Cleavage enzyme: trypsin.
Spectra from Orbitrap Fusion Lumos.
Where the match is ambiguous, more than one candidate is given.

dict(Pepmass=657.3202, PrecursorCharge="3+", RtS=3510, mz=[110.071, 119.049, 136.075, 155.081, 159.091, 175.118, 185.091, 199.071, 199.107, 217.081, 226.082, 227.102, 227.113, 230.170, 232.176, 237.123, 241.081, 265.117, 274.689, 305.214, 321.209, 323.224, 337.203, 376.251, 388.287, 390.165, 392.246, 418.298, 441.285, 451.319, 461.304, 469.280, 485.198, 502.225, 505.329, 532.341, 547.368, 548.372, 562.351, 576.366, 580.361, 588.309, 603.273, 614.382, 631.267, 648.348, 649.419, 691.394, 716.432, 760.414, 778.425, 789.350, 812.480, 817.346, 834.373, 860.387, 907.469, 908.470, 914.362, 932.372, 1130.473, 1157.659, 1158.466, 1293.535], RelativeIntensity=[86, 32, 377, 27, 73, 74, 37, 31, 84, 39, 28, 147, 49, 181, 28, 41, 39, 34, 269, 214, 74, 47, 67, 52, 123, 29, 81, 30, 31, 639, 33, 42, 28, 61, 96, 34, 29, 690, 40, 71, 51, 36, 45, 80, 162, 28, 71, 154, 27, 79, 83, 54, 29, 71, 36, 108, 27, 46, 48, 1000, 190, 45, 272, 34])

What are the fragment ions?
- y1 +K[+304.2071], 451.319
- y2 +P, 548.372
- y2(2+), 274.689
- y3 +T, 649.419
- y4 +Y, 812.480
- b4, 502.225
- b5 +E, 631.267
- b6 +W, 817.346
- b7 +D, 932.372
- b9 +PE, 1158.466
- b2-17, 227.113
- b4-17, 485.198
- b7-18, 914.362
- a5, 603.273
- a6, 789.350
- a9, 1130.473
- internal TP, 199.107
- internal PE, 227.102
- internal YT-28, 237.123
- internal YT, 265.117
- internal PEY, 390.165
- immonium Y, 136.075
- immonium W, 159.091
- cleaved tag, 305.214

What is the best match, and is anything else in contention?
SREEEWDPEYTPK[+304.2071], probability 99%

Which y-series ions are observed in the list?
y1, y2, y3 and y4.

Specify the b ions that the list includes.
b4, b5, b6, b7 and b9.

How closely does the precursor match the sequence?
Computed m/z 657.3203, giving -0.1 ppm error.

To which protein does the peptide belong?
Thyroid hormone receptor-associated protein 3 (Thrap3, Q569Z6), residues 860 to 872.